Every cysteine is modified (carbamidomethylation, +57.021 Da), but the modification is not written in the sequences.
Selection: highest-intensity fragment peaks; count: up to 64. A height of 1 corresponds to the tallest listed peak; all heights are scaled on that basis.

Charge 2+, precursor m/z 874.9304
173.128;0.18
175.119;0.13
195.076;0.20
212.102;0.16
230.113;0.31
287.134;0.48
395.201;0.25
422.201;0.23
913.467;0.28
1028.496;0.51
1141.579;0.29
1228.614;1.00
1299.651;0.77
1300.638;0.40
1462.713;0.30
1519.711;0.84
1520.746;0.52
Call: TQGYASLDYELLGYR, 99%
Mods: none
Monoisotopic mass: 1747.8417 Da
Matched intensity: 65%
Bond coverage: 9 of 14
Assigned peaks: 1228.614: y10; 1299.651: y11; 1028.496: y8; 287.134: b3; 230.113: b2; 1462.713: y12; 1141.579: y9; 913.467: y7; 395.201: y3; 212.102: b2-18; 175.119: y1

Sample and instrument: The specimen is from Nitrospira marina Nb-295. Sample details: strain: Nb-295; material: cells. Enzyme: trypsin. The instrument in this experiment was Q Exactive.